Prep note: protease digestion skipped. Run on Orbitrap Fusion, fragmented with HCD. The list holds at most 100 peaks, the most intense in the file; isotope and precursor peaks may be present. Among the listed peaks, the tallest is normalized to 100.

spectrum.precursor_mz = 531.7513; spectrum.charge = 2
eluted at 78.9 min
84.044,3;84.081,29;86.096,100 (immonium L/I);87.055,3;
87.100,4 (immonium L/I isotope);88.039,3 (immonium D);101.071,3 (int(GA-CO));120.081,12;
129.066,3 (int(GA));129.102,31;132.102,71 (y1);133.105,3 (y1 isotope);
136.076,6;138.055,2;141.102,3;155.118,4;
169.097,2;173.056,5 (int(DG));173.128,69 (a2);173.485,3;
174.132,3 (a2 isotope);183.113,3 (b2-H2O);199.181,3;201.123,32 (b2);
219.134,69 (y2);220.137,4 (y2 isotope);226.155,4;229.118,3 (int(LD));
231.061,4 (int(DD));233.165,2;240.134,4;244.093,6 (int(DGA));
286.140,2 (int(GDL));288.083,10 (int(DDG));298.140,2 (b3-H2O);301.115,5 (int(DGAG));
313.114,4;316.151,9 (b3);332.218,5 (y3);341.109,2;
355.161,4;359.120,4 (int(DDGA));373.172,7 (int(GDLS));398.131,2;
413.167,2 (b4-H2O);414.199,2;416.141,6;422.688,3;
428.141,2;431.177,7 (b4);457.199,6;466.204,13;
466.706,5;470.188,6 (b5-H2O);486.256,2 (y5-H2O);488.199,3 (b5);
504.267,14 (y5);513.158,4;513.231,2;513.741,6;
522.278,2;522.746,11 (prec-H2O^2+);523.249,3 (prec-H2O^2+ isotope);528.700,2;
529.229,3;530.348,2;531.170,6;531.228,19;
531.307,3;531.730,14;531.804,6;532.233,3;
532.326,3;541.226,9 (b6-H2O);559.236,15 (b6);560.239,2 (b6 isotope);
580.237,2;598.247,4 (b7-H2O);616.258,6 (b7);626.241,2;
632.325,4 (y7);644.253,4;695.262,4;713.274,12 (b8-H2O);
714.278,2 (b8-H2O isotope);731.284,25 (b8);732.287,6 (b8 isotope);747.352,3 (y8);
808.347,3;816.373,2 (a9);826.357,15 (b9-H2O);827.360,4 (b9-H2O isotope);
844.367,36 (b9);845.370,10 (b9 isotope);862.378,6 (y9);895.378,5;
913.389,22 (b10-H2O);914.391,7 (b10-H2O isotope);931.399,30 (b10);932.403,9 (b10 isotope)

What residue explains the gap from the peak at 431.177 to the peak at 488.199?
Difference 57.022, in line with glycine (G) (residue mass 57.021).

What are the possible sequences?
SLDDGAGDLSL (99%)

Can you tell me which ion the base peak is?
The peak at m/z 86.096 is the ion immonium L/I, which here means the immonium ion of leucine or isoleucine.

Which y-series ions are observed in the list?
y1, y2, y3, y5, y7, y8 and y9.